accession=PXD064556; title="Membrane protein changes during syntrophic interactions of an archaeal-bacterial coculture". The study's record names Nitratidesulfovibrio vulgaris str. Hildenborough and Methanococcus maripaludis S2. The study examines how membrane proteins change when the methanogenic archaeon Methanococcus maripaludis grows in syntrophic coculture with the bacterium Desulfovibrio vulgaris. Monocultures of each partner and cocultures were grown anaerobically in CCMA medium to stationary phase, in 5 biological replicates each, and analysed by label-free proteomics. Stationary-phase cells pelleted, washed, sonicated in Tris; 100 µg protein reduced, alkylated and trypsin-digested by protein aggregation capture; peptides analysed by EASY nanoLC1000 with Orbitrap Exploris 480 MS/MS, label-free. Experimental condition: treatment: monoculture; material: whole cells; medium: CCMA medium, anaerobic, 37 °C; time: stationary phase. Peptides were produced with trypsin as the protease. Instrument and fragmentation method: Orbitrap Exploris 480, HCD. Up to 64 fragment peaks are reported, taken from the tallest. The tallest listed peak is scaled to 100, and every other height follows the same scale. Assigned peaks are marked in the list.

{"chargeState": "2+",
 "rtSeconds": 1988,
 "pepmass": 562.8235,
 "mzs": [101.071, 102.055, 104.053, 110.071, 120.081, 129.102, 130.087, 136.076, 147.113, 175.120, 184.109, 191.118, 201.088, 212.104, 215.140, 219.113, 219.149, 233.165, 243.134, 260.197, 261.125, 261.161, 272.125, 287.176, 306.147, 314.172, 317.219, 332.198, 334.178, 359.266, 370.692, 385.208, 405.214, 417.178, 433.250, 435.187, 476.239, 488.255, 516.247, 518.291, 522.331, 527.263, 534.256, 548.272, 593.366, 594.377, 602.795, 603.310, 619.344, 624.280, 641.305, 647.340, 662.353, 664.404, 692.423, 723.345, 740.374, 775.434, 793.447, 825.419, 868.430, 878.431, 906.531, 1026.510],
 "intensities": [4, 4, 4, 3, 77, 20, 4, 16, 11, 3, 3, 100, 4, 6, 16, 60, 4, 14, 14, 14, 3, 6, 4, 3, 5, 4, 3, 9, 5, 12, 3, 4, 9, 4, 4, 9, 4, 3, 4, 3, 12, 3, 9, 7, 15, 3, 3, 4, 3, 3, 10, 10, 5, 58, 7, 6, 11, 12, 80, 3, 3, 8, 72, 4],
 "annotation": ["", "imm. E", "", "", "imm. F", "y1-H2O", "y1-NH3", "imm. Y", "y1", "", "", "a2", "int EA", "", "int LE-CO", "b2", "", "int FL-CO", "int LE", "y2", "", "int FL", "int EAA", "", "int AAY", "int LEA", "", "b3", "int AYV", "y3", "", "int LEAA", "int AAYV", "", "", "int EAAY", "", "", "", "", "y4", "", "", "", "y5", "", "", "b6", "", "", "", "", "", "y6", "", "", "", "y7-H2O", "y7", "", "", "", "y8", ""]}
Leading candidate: AFLEAAYVLK [99%]
Elemental formula: C55H85N11O14 | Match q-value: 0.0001 | Source protein: Tungsten containing formylmethanofuran dehydrogenase, subunit A (fwdA, Q6LXU8) | Organism: Methanococcus maripaludis | Measured neutral mass: 1123.632 Da